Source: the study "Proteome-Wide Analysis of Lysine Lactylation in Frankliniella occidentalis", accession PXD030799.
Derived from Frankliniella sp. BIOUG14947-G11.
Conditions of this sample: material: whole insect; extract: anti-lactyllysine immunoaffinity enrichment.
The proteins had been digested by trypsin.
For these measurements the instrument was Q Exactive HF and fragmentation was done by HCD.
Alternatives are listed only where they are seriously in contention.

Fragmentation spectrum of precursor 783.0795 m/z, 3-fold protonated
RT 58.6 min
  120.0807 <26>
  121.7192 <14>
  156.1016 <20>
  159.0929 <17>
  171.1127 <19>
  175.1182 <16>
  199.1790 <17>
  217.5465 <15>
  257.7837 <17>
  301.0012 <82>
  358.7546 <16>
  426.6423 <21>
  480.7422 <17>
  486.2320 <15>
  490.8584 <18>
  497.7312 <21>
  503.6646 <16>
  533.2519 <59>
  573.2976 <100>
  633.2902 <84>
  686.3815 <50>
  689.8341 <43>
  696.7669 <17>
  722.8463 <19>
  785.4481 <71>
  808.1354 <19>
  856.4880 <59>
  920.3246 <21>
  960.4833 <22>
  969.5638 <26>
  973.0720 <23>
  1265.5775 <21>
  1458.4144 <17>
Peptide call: NHK[Lactyl]VQGEEAAELLAVLPETAR
Estimated confidence: 0.40
Observed mass: 2346.217 Da
Labelled peaks: 175.1182 is y1; 573.2976 is y5; 686.3815 is y6; 785.4481 is y7; 856.4880 is y8; 969.5638 is y9; 497.7312 is b8++; 533.2519 is b9++; 1265.5775 is b11; 633.2902 is b11++; 689.8341 is b12++; 171.1127 is int(AV)